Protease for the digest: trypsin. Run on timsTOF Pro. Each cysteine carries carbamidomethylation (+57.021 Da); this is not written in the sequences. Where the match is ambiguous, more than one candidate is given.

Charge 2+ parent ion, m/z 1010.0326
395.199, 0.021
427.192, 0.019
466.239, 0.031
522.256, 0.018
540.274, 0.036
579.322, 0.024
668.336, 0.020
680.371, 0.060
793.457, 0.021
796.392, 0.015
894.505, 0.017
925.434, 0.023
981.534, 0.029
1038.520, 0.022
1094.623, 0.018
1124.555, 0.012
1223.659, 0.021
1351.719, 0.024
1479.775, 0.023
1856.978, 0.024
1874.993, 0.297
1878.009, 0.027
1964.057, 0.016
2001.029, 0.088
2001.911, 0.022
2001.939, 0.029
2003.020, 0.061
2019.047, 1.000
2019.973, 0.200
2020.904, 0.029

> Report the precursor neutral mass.
2018.051 Da [(m/z − 1.00728) × 2].

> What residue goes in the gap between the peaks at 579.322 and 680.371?
The distance between the peaks is 101.049, which fits the residue mass of threonine (T), 101.048.

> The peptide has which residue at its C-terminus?
That is arginine (R).

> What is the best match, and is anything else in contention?
  GSPGQIQQELSTITLAGYR - 99%

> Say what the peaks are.
2019.047	prec
1874.993	y17
680.371	y6
540.274	b6
466.239	y4
981.534	y9
579.322	y5
1351.719	y12
1856.978	y17-H2O
1479.775	y13
925.434	b9
1038.520	b10
1223.659	y11
395.199	y3
793.457	y7
668.336	b7
427.192	b5
1094.623	y10
894.505	y8
796.392	b8

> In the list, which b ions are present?
b5, b6, b7, b8, b9 and b10.

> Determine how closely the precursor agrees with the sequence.
The error is +3.7 ppm relative to the theoretical m/z of 1010.0289.

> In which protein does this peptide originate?
Cholesterol side-chain cleavage enzyme, mitochondrial (LOC115197753, A0A673WAS4, Salmo trutta), residues 404 to 422.

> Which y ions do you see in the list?
y3, y4, y5, y6, y7, y8, y9, y10, y11, y12, y13 and y17.